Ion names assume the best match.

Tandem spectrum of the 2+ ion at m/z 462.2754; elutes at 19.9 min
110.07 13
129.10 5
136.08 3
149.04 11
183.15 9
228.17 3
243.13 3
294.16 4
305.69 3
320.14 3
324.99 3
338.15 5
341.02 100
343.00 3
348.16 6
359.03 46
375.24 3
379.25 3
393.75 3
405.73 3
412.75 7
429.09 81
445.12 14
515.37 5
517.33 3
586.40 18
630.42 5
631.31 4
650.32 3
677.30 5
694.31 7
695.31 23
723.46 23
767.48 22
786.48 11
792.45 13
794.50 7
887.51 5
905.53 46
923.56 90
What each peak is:
* 515.37 = y(4)
* 586.40 = y(5) +A
* 723.46 = y(6) +H
* 794.50 = y(7) +A
* 338.15 = b(3) +EAH
* 792.45 = b(7)
* 320.14 = b(3)-18
* 110.07 = immonium H
Proposed sequence: EAHAKVRL
Estimated confidence: high
Modified residues: none
Formula: C40H70N14O11
Theoretical neutral mass: 922.5348 Da
Mass error: +1.5 ppm
Share of listed intensity explained: 14%
Bonds covered: 5 of 7
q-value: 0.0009
Protein's organism: Homo sapiens
Neutral mass: 922.536 Da
Order not fixed by the main ion series: K5-R7

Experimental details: Origin (species): Homo sapiens. No protease was added before measurement. Data acquired on Orbitrap Ascend.